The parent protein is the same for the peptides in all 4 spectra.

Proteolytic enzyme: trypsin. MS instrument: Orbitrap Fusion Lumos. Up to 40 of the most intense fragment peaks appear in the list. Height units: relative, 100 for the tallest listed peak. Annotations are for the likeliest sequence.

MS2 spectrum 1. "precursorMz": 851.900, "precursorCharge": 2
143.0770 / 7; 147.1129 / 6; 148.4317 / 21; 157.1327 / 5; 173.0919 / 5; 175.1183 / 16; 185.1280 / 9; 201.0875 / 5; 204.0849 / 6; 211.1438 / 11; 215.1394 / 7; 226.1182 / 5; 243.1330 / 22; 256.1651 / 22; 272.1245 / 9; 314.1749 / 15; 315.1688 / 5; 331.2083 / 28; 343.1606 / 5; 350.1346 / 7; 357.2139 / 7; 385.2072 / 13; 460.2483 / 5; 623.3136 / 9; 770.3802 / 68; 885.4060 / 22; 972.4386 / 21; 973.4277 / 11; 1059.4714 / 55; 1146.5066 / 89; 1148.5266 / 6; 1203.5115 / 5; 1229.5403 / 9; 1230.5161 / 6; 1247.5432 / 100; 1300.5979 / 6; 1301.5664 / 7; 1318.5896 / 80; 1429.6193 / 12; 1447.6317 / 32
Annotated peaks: y1 +R (175.1183), y3 +GV (331.2083), y4 +E (460.2483), y5 +Y (623.3136), y6 +F (770.3802), y7 +D (885.4060), y8 +S (972.4386), y9 +S (1059.4714), y10 +S (1146.5066), y11 +T (1247.5432), y12 +A (1318.5896), y13 +E (1447.6317), b3 +AAL (256.1651), b4 +E (385.2072), b14 (1429.6193), y11-H2O (1229.5403), y11-NH3 (1230.5161), y12-NH3 (1301.5664), a4 (357.2139), int. AL-CO (157.1327), int. AT (173.0919), int. AL (185.1280), int. EA (201.0875), int. LE-CO (215.1394), int. LE (243.1330), int. SDF (350.1346)
Best candidate: AALEATSSSDFYEGVR, very high, 99%

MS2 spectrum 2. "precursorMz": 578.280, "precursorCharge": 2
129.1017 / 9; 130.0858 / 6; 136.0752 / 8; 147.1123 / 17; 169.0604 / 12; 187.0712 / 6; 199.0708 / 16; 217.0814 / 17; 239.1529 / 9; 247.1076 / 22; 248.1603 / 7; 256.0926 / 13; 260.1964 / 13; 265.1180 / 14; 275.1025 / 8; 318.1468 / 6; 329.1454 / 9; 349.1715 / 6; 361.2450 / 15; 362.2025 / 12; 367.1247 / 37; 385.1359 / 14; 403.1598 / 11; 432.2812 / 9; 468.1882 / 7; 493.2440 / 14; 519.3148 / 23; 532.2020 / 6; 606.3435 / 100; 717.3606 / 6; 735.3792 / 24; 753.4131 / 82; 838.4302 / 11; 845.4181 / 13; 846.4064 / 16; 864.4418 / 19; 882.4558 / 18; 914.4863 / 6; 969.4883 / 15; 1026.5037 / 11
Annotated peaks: y1 +K (147.1123), y2 +L (260.1964), y3 +T (361.2450), y4 +A (432.2812), y5 +S (519.3148), y6 +S (606.3435), y7 +F (753.4131), y8 +E (882.4558), y9 +S (969.4883), y10 +G (1026.5037), b2 +EG (187.0712), y1-H2O (129.1017), y1-NH3 (130.0858), y8-H2O (864.4418), b2-H2O (169.0604), b3-H2O (256.0926), b4-H2O (385.1359), b5-H2O (532.2020), int. SE-H2O (199.0708), int. SE (217.0814)
Best candidate: EGSEFSSATLK, very high, 99%

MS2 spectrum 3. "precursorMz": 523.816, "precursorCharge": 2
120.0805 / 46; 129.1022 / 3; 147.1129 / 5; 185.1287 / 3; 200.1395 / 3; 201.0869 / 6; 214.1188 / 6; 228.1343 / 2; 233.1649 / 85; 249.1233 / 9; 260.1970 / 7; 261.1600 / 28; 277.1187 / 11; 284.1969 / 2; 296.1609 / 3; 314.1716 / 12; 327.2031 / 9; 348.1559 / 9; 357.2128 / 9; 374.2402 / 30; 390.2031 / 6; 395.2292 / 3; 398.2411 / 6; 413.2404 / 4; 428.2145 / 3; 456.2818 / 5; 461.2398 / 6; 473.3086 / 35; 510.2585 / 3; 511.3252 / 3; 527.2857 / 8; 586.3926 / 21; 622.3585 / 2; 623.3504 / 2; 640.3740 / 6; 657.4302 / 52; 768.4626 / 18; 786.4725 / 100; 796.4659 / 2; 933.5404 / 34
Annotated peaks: y1 +K (147.1129), y2 +L (260.1970), y3 +N (374.2402), y4 +V (473.3086), y5 +I (586.3926), y6 +A (657.4302), y7 +E (786.4725), y8 +F (933.5404), b2 +LF (261.1600), b3 +E (390.2031), b4 +A (461.2398), y1-H2O (129.1022), y3-NH3 (357.2128), y4-NH3 (456.2818), y7-H2O (768.4626), a2 (233.1649), int. AI (185.1287), int. NL-CO (200.1395), int. EA (201.0869), int. VN (214.1188), int. NL (228.1343), int. FE-CO (249.1233), int. FE (277.1187), int. AIV (284.1969), int. EAI-H2O (296.1609), int. EAI (314.1716), int. IVN (327.2031), int. FEA (348.1559), int. AIVN (398.2411), int. EAIV (413.2404), immonium F (120.0805)
Best candidate: LFEAIVNLK, very high, 99%

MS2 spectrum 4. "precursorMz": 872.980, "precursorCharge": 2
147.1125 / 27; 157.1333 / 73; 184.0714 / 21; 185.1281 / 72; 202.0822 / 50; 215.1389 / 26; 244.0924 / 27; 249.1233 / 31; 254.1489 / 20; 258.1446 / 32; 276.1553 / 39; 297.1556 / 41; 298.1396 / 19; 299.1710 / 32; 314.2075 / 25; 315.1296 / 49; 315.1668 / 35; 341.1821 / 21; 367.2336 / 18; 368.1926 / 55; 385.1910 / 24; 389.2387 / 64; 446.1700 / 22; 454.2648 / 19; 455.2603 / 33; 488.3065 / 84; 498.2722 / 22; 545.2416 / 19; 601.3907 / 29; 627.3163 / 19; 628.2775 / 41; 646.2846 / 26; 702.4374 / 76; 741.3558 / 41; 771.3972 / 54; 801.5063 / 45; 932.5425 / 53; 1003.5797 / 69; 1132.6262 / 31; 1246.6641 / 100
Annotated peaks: y1 +K (147.1125), y2 +E (276.1553), y3 +L (389.2387), y4 +V (488.3065), y5 +I (601.3907), y6 +T (702.4374), y7 +V (801.5063), y8 +M (932.5425), y9 +A (1003.5797), y10 +E (1132.6262), y11 +N (1246.6641), b2 +AL (185.1281), b3 +N (299.1710), y2-H2O (258.1446), b4-H2O (368.1926), a2 (157.1333), int. NS-H2O (184.0714), int. NS (202.0822), int. TI (215.1389), int. NE (244.0924), int. LNS-H2O (297.1556), int. VTI (314.2075), int. NEA (315.1296), int. LNS (315.1668), int. NEAM (446.1700)
Best candidate: ALNSLNEAMVTIVLEK, very high, 99%

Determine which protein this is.
3-hydroxyisobutyryl-CoA hydrolase, mitochondrial (g.31990, A0A1B6H0K1, Cuerna arida).

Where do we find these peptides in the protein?
ALNSLNEAMVTIVLEK (55-70), LFEAIVNLK (222-230), EGSEFSSATLK (278-288), AALEATSSSDFYEGVR (326-341).

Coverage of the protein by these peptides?
52 of the 381 residues, or 14%.